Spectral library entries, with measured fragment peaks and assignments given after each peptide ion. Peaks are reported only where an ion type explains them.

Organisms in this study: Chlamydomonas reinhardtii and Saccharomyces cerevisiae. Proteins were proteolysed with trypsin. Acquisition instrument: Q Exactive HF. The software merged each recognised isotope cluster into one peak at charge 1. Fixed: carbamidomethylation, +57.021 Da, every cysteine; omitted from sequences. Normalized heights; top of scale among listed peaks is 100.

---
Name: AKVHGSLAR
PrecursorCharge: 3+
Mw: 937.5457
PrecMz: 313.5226
mz: [72.081, 84.081, 86.097, 101.107, 110.072, 141.102, 158.092, 175.119, 183.112, 200.139, 210.123, 218.637, 229.129, 243.146, 246.156, 359.240, 361.207, 425.261, 428.261, 446.272, 485.281, 503.293, 622.341, 640.351, 739.418, 867.514]
y: [11, 41, 9, 3, 67, 2, 5, 19, 3, 2, 2, 3, 5, 1, 17, 13, 3, 3, 2, 14, 3, 62, 9, 100, 13, 9]
ion: ["imm. V", "imm. K-NH3", "imm. L/I", "imm. K", "imm. H", "b3-H2O²⁺", "y1-NH3", "y1", "b2-NH3", "b2", "b4-NH3²⁺", "b4²⁺", "y2-NH3", "y5-H2O²⁺", "y2", "y3", "y7-H2O²⁺", "y8-H2O²⁺", "y4-H2O", "y4", "y5-H2O", "y5", "y6-H2O", "y6", "y7", "y8"]
Estimated confidence: firm, 99%

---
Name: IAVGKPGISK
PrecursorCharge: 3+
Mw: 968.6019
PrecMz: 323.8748
mz: [70.066, 72.081, 74.060, 84.081, 86.097, 129.102, 130.087, 147.113, 157.134, 185.129, 228.135, 234.145, 251.152, 268.166, 347.228, 355.197, 428.767, 483.296, 501.304, 686.417]
y: [14, 50, 2, 16, 100, 45, 7, 14, 13, 6, 3, 9, 4, 3, 3, 2, 3, 3, 27, 18]
ion: ["imm. P", "imm. V", "y1²⁺", "imm. K-NH3", "imm. L/I", "y1-H2O", "y1-NH3", "y1", "a2", "b2", "int. AVG", "y2", "y5²⁺", "int. PGI", "y3", "int. PGIS", "y9²⁺", "y5-H2O", "y5", "y7"]
Estimated confidence: firm, 99%

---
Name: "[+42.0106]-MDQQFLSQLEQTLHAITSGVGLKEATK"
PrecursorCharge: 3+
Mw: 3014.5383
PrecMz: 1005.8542
mz: [216.099, 242.151, 244.093, 257.124, 276.135, 289.086, 319.199, 372.151, 417.143, 448.239, 519.224, 527.190, 528.175, 545.203, 576.338, 675.241, 692.270, 746.440, 805.353, 813.458, 868.983, 902.531, 989.558, 1054.075, 1073.583, 1090.610, 1153.646, 1162.651, 1203.695, 1274.727, 1411.790, 1524.888, 1625.934, 1753.974, 1865.006, 1883.023, 1979.090, 1996.109, 2124.172, 2193.188, 2211.197, 2307.242, 2453.338, 2471.349, 2582.382, 2599.411]
y: [5, 3, 62, 6, 2, 9, 3, 18, 12, 7, 3, 4, 4, 35, 5, 4, 41, 13, 5, 19, 4, 6, 8, 9, 5, 24, 3, 24, 13, 20, 28, 4, 4, 6, 6, 16, 4, 26, 11, 11, 100, 10, 7, 69, 24, 15]
ion: ["int. SQ", "int. QL", "int. DQ", "int. QQ", "int. QF", "b2", "y3", "int. DQQ", "b3", "y4", "int. DQQF", "b4-H2O", "b4-NH3", "b4", "y5", "b5-NH3", "b5", "y7", "b6", "y16²⁺", "y17-NH3²⁺", "y9", "y10", "y20-NH3²⁺", "y11-NH3", "y11", "y22-H2O²⁺", "y22²⁺", "y12", "y13", "y14", "y15", "y16", "y17", "y18-H2O", "y18", "y19-NH3", "y19", "y20", "y21-H2O", "y21", "y22-NH3", "y23-H2O", "y23", "y24-NH3", "y24"]
Estimated confidence: firm, 99%